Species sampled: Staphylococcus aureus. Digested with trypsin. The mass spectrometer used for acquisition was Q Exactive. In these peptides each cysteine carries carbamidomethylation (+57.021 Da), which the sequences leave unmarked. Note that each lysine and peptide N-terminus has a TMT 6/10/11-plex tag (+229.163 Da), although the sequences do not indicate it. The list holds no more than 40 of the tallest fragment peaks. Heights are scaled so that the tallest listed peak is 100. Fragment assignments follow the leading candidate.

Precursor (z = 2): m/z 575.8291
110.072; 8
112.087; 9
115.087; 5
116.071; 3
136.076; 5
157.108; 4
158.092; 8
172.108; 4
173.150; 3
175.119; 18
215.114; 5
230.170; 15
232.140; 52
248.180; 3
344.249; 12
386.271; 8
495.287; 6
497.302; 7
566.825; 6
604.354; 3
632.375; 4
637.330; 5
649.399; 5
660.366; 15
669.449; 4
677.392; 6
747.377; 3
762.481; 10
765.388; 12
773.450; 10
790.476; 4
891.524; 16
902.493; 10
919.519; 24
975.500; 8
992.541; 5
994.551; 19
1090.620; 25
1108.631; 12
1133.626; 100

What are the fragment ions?
175.119 (y1); 232.140 (y2); 637.330 (y5); 765.388 (y6); 386.271 (b1); 677.392 (b3); 790.476 (b4); 919.519 (b5); 157.108 (y1-H2O); 158.092 (y1-NH3); 215.114 (y2-NH3); 747.377 (y6-H2O); 497.302 (b2-NH3); 660.366 (b3-NH3); 773.450 (b4-NH3); 902.493 (b5-NH3); 649.399 (a3); 762.481 (a4); 891.524 (a5); 566.825 (parent-H2O²⁺); 112.087 (R-NH3 immonium); 136.076 (Y immonium); 230.170 (whole tag)

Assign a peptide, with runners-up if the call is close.
  RQYIEGR: near certain